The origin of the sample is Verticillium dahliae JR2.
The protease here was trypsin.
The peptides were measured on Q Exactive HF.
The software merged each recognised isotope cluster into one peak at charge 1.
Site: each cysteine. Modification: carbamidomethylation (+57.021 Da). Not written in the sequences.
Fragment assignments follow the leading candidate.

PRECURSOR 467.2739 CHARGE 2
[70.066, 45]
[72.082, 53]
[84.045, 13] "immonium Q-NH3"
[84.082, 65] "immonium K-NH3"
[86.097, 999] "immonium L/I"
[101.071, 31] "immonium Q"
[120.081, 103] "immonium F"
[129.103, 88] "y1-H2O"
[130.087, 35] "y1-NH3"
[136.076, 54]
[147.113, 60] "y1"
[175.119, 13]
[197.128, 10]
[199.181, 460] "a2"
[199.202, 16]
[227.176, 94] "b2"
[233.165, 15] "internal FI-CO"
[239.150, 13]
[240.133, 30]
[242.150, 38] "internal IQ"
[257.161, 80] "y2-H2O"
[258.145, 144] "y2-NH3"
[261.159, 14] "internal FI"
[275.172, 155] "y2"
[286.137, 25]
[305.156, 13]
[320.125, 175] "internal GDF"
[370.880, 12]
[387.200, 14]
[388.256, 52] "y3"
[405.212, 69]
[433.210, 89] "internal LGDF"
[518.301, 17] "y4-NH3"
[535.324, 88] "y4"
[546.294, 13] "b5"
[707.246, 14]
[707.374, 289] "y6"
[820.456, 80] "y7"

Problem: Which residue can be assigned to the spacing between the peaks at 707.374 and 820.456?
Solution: Peak-to-peak difference 113.082; matches leucine or isoleucine (L/I), residue mass 113.084.

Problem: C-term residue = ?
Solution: Lysine (K).

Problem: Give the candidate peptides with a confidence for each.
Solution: {"LLGDFIQK": "99%"}

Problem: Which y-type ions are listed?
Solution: y1, y2, y3, y4, y6 and y7.